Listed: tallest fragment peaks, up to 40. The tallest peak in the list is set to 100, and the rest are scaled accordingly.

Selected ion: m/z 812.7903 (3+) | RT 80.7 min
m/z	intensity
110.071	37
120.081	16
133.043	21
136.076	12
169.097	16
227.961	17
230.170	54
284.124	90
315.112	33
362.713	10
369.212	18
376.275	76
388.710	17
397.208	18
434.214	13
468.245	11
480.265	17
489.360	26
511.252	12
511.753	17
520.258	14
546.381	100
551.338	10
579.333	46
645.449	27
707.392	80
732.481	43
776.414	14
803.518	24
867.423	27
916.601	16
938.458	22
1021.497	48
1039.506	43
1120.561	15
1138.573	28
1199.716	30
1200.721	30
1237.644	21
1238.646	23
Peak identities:
133.043 → immonium C(cam)
136.076 → immonium Y
169.097 → int PA
230.170 → intact tag
284.124 → int PAD
376.275 → y1
397.208 → int PADL
468.245 → int PADLA
480.265 → b2
489.360 → y2
546.381 → y3
551.338 → a3
579.333 → b3
645.449 → y4
707.392 → b4
732.481 → y5
803.518 → y6
867.423 → b5
916.601 → y7
938.458 → b6
1021.497 → b7-H2O
1039.506 → b7
1120.561 → b8-H2O
1138.573 → b8
1199.716 → y10
1200.721 → y10 13C
1237.644 → b9
1238.646 → b9 13C
Assignment: [TMT6plex]-YSVQC[Carbamidomethyl]ATVVPADLASVGIK[TMT6plex] (99%)
Calculated monoisotopic mass: 2435.3500 Da
Mass error: -0.4 ppm
Explained intensity: 82%
Cleavages seen: 15 of 18
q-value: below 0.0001
Measured neutral mass: 2435.349 Da
Order not shown by the fragments: Y1-S2, P10-D12

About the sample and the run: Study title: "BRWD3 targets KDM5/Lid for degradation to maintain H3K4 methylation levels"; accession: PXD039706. The sample was prepared from Drosophila melanogaster. Digestion protease: trypsin. Instrument used: Orbitrap Fusion. Fragmentation used: HCD.